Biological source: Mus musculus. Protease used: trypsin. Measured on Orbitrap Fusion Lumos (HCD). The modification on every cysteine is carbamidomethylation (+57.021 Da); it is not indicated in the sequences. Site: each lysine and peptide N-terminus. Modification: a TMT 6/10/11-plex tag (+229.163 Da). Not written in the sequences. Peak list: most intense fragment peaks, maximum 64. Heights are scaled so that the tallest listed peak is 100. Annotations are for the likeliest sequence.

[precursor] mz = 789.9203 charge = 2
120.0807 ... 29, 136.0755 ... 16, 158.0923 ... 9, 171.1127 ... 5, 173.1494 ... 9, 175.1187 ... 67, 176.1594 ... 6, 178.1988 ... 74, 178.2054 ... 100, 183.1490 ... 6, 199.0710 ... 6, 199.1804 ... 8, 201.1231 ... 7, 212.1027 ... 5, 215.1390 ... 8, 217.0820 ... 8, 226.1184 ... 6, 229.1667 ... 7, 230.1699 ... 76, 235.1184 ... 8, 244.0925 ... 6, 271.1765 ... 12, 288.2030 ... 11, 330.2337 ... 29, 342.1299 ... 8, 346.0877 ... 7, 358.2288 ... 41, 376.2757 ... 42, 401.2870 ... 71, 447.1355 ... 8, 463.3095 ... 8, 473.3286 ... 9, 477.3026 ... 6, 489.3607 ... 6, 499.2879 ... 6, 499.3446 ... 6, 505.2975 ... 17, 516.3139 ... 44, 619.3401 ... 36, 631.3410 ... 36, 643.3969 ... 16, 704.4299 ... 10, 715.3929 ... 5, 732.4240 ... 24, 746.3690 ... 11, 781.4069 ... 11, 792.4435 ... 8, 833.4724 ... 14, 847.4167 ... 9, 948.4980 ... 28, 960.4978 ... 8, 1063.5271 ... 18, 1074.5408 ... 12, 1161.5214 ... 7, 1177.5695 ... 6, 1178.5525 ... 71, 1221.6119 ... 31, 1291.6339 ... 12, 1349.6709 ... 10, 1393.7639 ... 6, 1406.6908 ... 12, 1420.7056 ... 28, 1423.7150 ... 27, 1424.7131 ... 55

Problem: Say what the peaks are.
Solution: 175.1187 [y1 +R], 288.2030 [y2 +L], 401.2870 [y3 +L], 516.3139 [y4 +D], 631.3410 [y5 +D], 746.3690 [y6 +D], 847.4167 [y7 +T], 960.4978 [y8 +L], 1074.5408 [y9 +N], 1221.6119 [y10 +F], 358.2288 [b1 +Q], 505.2975 [b2 +F], 619.3401 [b3 +N], 732.4240 [b4 +L], 833.4724 [b5 +T], 948.4980 [b6 +D], 1063.5271 [b7 +D], 1178.5525 [b8 +D], 1291.6339 [b9 +L], 158.0923 [y1-NH3], 271.1765 [y2-NH3], 499.2879 [y4-NH3], 715.3929 [b4-NH3], 1161.5214 [b8-NH3], 330.2337 [a1], 477.3026 [a2], 704.4299 [a4], 781.4069 [parent-NH3²⁺], 199.0710 [TD-H2O internal], 215.1390 [LT internal], 217.0820 [TD internal], 346.0877 [DDD internal], 447.1355 [TDDD internal], 120.0807 [imm. F], 230.1699 [whole tag]

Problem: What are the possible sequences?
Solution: QFNLTDDDLLR (99%)

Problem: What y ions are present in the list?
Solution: y1, y2, y3, y4, y5, y6, y7, y8, y9 and y10.